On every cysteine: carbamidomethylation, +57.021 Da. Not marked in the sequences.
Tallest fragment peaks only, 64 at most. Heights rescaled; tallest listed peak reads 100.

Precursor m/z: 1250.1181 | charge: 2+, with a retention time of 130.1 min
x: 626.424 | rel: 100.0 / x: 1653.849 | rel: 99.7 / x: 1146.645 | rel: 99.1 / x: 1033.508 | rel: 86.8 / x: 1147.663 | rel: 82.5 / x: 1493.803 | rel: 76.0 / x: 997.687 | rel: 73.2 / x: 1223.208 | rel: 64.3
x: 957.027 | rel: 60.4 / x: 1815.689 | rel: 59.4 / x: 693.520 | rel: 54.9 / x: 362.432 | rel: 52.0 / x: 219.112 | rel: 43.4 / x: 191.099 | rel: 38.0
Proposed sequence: AFTNPEDACSFITSANFPALVVK [60%]
Assigned peaks: [(219.112, "b2"), (626.424, "y6"), (1033.508, "y19^2"), (1146.645, "y11"), (1493.803, "y14"), (1653.849, "y15")]

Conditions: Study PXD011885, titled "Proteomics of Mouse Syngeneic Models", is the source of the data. The sample comes from Mus musculus. Recorded for this sample: strain: CT26; tumor type: colorectal cancer; extract: membrane-enriched fraction. Enzyme: trypsin. Fragmentation was carried out by HCD, with Q Exactive as the instrument.